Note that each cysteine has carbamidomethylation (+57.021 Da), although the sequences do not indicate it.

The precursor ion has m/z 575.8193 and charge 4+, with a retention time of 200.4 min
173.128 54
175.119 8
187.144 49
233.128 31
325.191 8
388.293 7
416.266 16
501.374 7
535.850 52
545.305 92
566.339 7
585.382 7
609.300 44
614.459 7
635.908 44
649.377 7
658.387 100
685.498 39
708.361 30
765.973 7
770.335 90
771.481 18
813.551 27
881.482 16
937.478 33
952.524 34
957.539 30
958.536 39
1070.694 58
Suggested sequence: KYDFSEPYTVSGIQALILKK
Conf.: 0.90
PTMs: none | Formula: C108H170N24O31 | Calculated monoisotopic mass: 2299.2464 Da | Bonds covered: 9 of 19 | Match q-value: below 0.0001 | From protein: Periplasmic cystine-binding protein (fliY, Q88RA6) | Protein positions: 114-133 | Protein's organism: Pseudomonas putida | Observed mass: 2299.248 Da
What each peak is:
mz,ion
388.293,y3+
501.374,y4+
614.459,y5+
685.498,y6+
813.551,y7+
1070.694,y10+
535.850,y10++
585.382,y11++
635.908,y12++
765.973,y14++
770.335,b6+

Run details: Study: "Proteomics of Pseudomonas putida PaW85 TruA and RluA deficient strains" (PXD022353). The sample is from Pseudomonas putida KT2440. Conditions of this sample: strain: PaW85 (KT2440 isogenic); material: whole cells; genotype: truA deletion; medium: M9 glucose + casamino acids; time: mid-log phase. Enzymatic digestion was performed using trypsin. Spectrometer: LTQ Orbitrap XL.